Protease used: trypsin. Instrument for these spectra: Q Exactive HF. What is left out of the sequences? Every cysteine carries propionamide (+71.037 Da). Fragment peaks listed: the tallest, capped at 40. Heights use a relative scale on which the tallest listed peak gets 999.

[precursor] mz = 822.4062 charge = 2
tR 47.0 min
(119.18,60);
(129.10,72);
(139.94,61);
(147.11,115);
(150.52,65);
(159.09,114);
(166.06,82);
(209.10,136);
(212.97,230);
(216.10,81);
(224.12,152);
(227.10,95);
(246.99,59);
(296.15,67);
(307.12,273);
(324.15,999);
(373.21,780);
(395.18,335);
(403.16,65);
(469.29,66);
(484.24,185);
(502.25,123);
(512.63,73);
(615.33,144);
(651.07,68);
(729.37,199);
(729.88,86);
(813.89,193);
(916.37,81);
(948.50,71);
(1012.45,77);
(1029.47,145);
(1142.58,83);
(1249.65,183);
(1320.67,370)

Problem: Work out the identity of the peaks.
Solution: 129.10 (y1-H2O), 147.11 (y1), 159.09 (W immonium), 209.10 (internal HA), 227.10 (internal EP), 296.15 (a2), 324.15 (b2), 373.21 (y3), 395.18 (b3), 484.24 (y4-H2O), 502.25 (y4), 615.33 (y5), 729.37 (y12 2+), 813.89 (precursor-NH3 2+), 1012.45 (b8-NH3), 1029.47 (b8), 1142.58 (b9), 1249.65 (y10), 1320.67 (y11)

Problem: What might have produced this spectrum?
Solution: {"WHATEQYIIEPEK": "99%"}

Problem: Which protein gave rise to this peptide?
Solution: Dimethylglycine dehydrogenase (DMGDH, F1MDJ6), residues 156 to 168.

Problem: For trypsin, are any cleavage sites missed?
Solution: No.